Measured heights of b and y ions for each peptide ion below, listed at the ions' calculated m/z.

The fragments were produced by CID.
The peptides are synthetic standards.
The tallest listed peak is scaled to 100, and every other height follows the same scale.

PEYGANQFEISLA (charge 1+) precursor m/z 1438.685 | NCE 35
403.255 1 y4+
447.187 1 b4+
518.225 6 b5+
532.298 1 y5+
632.267 12 b6+
679.366 1 y6+
760.326 23 b7+
807.425 1 y7+
907.394 15 b8+
921.468 2 y8+
992.505 3 y9+
1036.437 43 b9+
1049.526 1 y10+
1149.521 100 b10+
1212.589 7 y11+
1236.553 37 b11+
1341.632 1 y12+
1349.637 54 b12+

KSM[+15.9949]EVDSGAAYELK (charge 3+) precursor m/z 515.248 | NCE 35
147.113 2 y1+
195.123 1 y3++
216.134 1 b2+
260.197 8 y2+
276.655 4 y4++
296.144 7 b5++
312.174 23 y5++
347.692 12 y6++
353.657 7 b6++
363.170 2 b3+
376.203 12 y7++
389.239 14 y3+
397.173 18 b7++
419.719 26 y8++
425.684 19 b8++
461.203 56 b9++
477.232 32 y9++
492.212 6 b4+
496.721 56 b10++
552.303 79 y4+
578.253 17 b11++
591.281 11 b5+
591.288 11 y11++
623.340 100 y5+
642.774 19 b12++
664.806 6 y12++
694.377 15 y6+
699.316 31 b13++
706.308 15 b6+
708.322 6 y13++
751.398 10 y7+
793.340 8 b7+
838.430 4 y8+
850.361 9 b8+
921.398 8 b9+
953.457 4 y9+
992.435 1 b10+

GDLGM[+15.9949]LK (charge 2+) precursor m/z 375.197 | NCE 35
147.113 11 y1+
173.056 9 b2+
232.631 2 y4++
260.197 19 y2+
286.140 30 b3+
289.173 10 y5++
343.161 6 b4+
346.686 14 y6++
407.232 9 y3+
464.254 100 y4+
490.197 53 b5+
577.338 11 y5+
603.281 5 b6+
692.365 1 y6+

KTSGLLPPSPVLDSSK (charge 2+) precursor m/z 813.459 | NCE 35
230.150 1 b2+
234.145 1 y2+
317.182 1 b3+
321.177 2 y3+
374.203 1 b4+
416.724 1 y8++
436.204 2 y4+
441.258 1 b9++
465.251 1 y9++
487.287 4 b5+
513.777 1 y10++
539.319 1 b11++
549.288 1 y5+
570.319 1 y11++
595.861 1 b12++
600.372 36 b6+
648.356 1 y6+
653.374 1 b13++
655.372 1 y13++
696.890 1 b14++
697.424 2 b7+
740.406 1 b15++
745.409 3 y7+
749.412 1 y15++
794.477 1 b8+
832.441 3 y8+
881.509 2 b9+
929.494 5 y9+
978.562 1 b10+
1026.547 100 y10+
1077.630 1 b11+
1139.631 10 y11+
1190.714 1 b12+
1252.715 1 y12+
1305.741 3 b13+
1309.736 1 y13+
1392.773 1 b14+
1396.768 2 y14+
1479.805 1 b15+
1497.816 2 y15+

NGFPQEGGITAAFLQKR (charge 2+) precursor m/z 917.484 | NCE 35
303.214 1 y2+
319.140 4 b3+
416.193 1 b4+
431.272 3 y3+
467.777 1 y8++
524.319 1 y9++
544.251 4 b5+
544.357 4 y4+
581.341 1 y11++
673.294 2 b6+
691.425 6 y5+
709.891 1 y13++
730.315 1 b7+
758.418 100 y14++
762.462 7 y6+
787.337 1 b8+
830.428 1 b16++
831.952 12 y15++
833.499 6 y7+
860.462 7 y16++
900.421 5 b9+
934.547 15 y8+
1001.469 1 b10+
1047.631 3 y9+
1072.506 1 b11+
1104.652 5 y10+
1143.543 1 b12+
1161.674 18 y11+
1290.611 8 b13+
1290.716 8 y12+
1403.695 1 b14+
1418.775 2 y13+
1515.828 17 y14+
1531.754 1 b15+
1659.849 1 b16+
1662.896 1 y15+
1719.918 1 y16+

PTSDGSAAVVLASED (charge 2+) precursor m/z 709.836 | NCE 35
263.087 3 y2+
286.140 1 b3+
350.119 15 y3+
401.167 4 b4+
421.157 11 y4+
458.188 2 b5+
534.241 54 y5+
545.220 6 b6+
616.257 11 b7+
633.309 100 y6+
687.294 81 b8+
732.377 22 y7+
786.363 96 b9+
803.415 9 y8+
874.452 5 y9+
885.431 65 b10+
961.484 2 y10+
998.515 26 b11+
1018.505 2 y11+
1069.552 33 b12+
1133.532 1 y12+
1156.584 6 b13+
1220.564 1 y13+
1285.627 1 b14+